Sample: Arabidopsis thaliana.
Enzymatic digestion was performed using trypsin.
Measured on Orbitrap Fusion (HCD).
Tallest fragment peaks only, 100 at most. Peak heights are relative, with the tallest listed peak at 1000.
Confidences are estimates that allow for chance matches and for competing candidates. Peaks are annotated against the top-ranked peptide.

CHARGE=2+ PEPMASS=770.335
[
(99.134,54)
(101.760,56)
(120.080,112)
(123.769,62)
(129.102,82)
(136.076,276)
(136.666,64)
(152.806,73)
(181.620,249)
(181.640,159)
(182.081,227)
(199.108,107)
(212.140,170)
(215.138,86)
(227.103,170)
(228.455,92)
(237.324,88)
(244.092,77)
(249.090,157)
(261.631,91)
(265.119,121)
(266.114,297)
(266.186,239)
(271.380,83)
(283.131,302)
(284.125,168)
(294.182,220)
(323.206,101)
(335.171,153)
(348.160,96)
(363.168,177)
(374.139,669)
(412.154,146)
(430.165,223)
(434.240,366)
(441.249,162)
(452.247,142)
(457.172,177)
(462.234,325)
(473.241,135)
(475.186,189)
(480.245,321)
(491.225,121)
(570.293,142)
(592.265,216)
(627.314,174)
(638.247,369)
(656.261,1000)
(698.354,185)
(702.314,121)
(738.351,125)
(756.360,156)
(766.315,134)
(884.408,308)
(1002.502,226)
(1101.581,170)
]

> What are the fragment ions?
182.08: y1; 283.13: y2; 430.17: y3; 656.26: y5; 284.13: b3; 480.25: b5; 627.31: b6; 756.36: b7; 884.41: b8; 265.12: y2-H2O; 412.15: y3-H2O; 592.27: y5-CH4SO; 638.25: y5-H2O; 766.32: y6-H2O; 266.11: b3-H2O; 363.17: b4-H2O; 462.23: b5-H2O; 738.35: b7-H2O; 199.11: int PE-CO; 227.10: int PE; 249.09: int M(ox)T; 294.18: int PPV; 374.14: int PEM(ox); 441.25: int PPVF; 473.24: int PVFE; 475.19: int PEM(ox)T; 570.29: int PPVFE; 698.35: int PPVFEQ; 120.08: immonium F; 136.08: immonium Y

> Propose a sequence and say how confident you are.
EGPPVFEQPEM(ox)TY
How sure: 99%

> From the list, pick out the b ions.
b3, b5, b6, b7 and b8.

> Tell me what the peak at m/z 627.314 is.
The peak at m/z 627.314 belongs to b6, i.e. the first 6 residues (EGPPVF), charge 1+.

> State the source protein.
Ribulose bisphosphate carboxylase/oxygenase activase, chloroplastic (RCA, P10896), residues 378 to 390 (shared; other genes: 1).